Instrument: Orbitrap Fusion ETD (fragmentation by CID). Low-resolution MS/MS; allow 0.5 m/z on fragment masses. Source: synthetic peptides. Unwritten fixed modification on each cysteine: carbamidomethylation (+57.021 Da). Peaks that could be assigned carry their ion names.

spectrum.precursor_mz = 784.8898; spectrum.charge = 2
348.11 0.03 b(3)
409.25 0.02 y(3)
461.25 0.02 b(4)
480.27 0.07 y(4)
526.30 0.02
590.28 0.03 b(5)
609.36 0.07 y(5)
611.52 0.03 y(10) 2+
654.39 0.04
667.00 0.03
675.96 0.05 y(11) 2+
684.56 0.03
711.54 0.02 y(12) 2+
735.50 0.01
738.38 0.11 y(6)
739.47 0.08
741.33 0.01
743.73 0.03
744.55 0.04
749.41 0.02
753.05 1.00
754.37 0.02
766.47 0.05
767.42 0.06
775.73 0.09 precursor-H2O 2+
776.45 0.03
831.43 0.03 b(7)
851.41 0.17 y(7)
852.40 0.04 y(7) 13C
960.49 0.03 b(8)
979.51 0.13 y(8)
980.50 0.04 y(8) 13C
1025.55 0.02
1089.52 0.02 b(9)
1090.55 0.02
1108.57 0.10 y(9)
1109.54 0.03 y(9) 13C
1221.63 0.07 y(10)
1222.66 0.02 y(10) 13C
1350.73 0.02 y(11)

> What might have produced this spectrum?
M[Oxidation]AELEKLEEAFSR
Certainty: 0.99

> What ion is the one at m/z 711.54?
The identity of the m/z 711.54 peak is y(12) 2+: the last 12 residues (AELEKLEEAFSR), charge 2+.

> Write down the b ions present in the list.
b3, b4, b5, b7, b8 and b9.

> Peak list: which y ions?
y3, y4, y5, y6, y7, y8, y9, y10, y11 and y12.